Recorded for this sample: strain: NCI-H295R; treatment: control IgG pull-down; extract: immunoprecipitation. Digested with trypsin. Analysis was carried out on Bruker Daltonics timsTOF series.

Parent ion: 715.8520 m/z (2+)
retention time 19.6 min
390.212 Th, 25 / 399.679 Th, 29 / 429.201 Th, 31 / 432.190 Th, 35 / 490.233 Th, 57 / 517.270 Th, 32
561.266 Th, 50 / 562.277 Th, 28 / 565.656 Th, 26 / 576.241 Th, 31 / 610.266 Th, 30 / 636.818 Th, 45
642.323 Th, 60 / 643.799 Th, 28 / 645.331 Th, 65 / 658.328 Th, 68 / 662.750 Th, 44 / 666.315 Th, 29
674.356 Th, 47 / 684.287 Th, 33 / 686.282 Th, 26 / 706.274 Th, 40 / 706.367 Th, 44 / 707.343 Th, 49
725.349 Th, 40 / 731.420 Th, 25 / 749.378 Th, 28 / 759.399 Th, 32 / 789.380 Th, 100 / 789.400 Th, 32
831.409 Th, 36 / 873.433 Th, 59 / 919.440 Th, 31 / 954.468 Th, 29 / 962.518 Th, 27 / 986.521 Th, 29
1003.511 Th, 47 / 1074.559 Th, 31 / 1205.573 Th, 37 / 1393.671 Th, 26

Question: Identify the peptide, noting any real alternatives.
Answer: {"PQMATLDIASNNR": "secure, 99%"}

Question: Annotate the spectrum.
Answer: y4 490.233 | y5 561.266 | y6 674.356 | y7 789.380 | y9 1003.511 | y10 1074.559 | y11 1205.573 | b6 642.323 | y12-H2O^2+ 658.328 | prec-NH3^2+ 707.343 | internal-QMAT 432.190

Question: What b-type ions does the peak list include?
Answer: b6.

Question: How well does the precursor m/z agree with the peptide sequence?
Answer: Calculation gives m/z 715.8565, hence an error of -6.2 ppm.